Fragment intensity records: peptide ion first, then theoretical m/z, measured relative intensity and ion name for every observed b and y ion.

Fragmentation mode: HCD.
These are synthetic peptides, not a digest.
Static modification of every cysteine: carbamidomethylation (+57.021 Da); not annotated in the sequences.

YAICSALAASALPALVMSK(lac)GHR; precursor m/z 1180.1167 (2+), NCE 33
BEGIN PEAKS
1167.630; 100.0 y10
1509.821; 46.4 y14
1580.858; 42.1 y15
1438.783; 40.8 y13
1280.714; 27.8 y11
1351.751; 26.0 y12
1693.942; 17.2 y16
787.388; 13.4 y6
235.108; 13.1 b2
175.119; 12.7 y1
348.192; 7.9 b3
886.456; 7.3 y7
1764.979; 6.7 y17
1852.011; 5.4 y18
656.347; 4.4 y5
369.199; 4.1 y3
569.315; 3.9 y4
END PEAKS

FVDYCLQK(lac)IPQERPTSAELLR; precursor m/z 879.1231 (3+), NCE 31
BEGIN PEAKS
175.119; 100.0 y1
698.881; 90.3 y12^2
919.510; 68.0 y15^2
1118.041; 64.8 b18^2
855.481; 53.4 y14^2
976.052; 52.8 y16^2
362.171; 42.0 b3
755.423; 35.8 y13^2
247.144; 20.5 b2
401.287; 8.7 y3
926.408; 7.2 b7
732.863; 4.3 b11^2
395.227; 3.7 y7^2
586.325; 3.4 y10^2
288.203; 3.1 y2
521.804; 2.4 y9^2
886.499; 2.3 y8
443.753; 1.9 y8^2
1396.754; 1.8 y12
668.834; 1.4 b10^2
688.399; 0.7 y6
END PEAKS

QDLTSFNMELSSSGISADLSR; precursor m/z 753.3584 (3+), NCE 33
BEGIN PEAKS
648.331; 100.0 y6
818.437; 94.7 y8
1079.533; 83.2 y11
905.469; 57.7 y9
992.501; 57.3 y10
175.119; 40.7 y1
375.235; 36.8 y3
561.299; 33.6 y5
761.415; 28.5 y7
806.368; 27.0 b7
244.093; 22.9 b2
490.262; 22.2 y4
1192.617; 20.8 y12
1066.451; 18.4 b9
357.177; 14.0 b3
458.225; 12.2 b4
937.408; 11.0 b8
1321.659; 9.2 y13
692.325; 7.3 b6
262.151; 5.8 y2
1179.535; 5.4 b10
END PEAKS

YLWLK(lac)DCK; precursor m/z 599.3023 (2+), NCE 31
BEGIN PEAKS
147.113; 100.0 y1
277.155; 75.1 b2
463.234; 13.9 b3
921.450; 6.8 y6
446.234; 5.0 b6^2
517.771; 4.4 y7^2
422.170; 2.2 y3
461.229; 1.5 y6^2
END PEAKS

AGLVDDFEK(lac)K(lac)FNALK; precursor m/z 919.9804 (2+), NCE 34
BEGIN PEAKS
242.150; 100.0 b3
1498.742; 58.0 y11
592.345; 46.8 y5
792.461; 45.0 y6
992.578; 42.9 y7
445.277; 36.0 y4
1121.620; 32.7 y8
1268.688; 25.6 y9
1383.715; 22.5 y10
147.113; 18.8 y1
260.197; 16.7 y2
331.234; 14.6 y3
1597.811; 9.3 y12
341.218; 8.3 b4
456.245; 5.3 b5
129.066; 4.3 b2
571.272; 2.7 b6
496.792; 2.1 y7^2
718.341; 2.0 b7
847.383; 1.6 b8
1579.764; 1.5 b13
634.848; 1.2 y9^2
END PEAKS

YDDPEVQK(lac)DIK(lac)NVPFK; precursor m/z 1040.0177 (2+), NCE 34
BEGIN PEAKS
391.234; 100.0 y3
1360.747; 26.0 y10
1232.688; 25.9 y9
394.124; 21.2 b3
1032.572; 19.9 y8
294.181; 19.5 y2
604.345; 19.1 y5
1047.463; 17.8 b8
490.302; 16.4 y4
147.113; 15.1 y1
804.461; 14.1 y6
620.220; 13.4 b5
917.545; 11.4 y7
719.288; 10.6 b6
1459.816; 10.3 y11
843.459; 8.2 y13^2
847.347; 6.4 b7
279.098; 6.2 b2
491.177; 4.9 b4
END PEAKS

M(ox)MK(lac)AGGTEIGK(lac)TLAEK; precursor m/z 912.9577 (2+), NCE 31
BEGIN PEAKS
818.462; 100.0 y7
147.113; 70.1 y1
561.324; 66.0 y5
1275.679; 60.9 y12
931.546; 57.6 y8
347.193; 44.0 y3
1346.716; 34.5 y13
1060.589; 27.8 y9
460.277; 24.1 y4
1218.658; 21.3 y11
276.155; 20.4 y2
1546.832; 16.8 y14
761.440; 13.6 y6
1677.873; 10.6 y15
1161.636; 9.8 y10
1264.591; 5.4 b11
466.277; 2.2 y8^2
638.343; 1.6 y12^2
550.236; 1.5 b4
1478.723; 1.3 b13
END PEAKS